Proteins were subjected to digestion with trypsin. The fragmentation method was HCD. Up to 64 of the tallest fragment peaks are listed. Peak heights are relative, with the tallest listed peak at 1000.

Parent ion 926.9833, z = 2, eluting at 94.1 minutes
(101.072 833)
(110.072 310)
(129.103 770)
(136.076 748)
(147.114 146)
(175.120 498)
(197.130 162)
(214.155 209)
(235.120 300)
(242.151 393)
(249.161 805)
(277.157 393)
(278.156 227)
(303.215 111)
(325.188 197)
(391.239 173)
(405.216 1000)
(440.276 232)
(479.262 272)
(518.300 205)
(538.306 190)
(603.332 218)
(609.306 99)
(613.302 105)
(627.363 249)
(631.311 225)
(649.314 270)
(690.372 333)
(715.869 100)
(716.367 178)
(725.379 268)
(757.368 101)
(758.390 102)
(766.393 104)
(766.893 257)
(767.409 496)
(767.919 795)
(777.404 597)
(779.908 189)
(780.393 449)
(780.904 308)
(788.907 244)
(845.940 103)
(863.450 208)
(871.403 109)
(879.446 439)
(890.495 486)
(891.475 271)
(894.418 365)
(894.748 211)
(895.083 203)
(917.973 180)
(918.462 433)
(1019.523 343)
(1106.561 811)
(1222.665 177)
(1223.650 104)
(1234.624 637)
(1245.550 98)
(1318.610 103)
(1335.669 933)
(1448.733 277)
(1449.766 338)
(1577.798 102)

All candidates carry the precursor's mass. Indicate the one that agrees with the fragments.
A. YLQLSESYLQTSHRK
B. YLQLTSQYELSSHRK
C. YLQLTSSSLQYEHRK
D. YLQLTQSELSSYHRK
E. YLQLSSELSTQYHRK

Option D, YLQLTQSELSSYHRK.

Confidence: 0.99
Fragment ions:
Imm-Q	101.072
Imm-H	110.072
y(1)-H2O	129.103
Imm-Y	136.076
y(1)	147.114
internal LQ-CO	214.155
internal LQ	242.151
a(2)	249.161
b(2)	277.157
y(2)	303.215
b(3)	405.216
y(3)	440.276
b(4)	518.300
y(4)	603.332
y(10)-NH3++	609.306
y(5)	690.372
y(12)-H2O++	715.869
y(12)-NH3++	716.367
y(6)	777.404
y(13)-H2O++	779.908
y(13)-NH3++	780.393
y(13)++	788.907
y(7)	890.495
prec-H2O++	917.973
prec-NH3++	918.462
y(8)	1019.523
y(9)	1106.561
y(10)	1234.624
y(11)	1335.669
y(12)	1448.733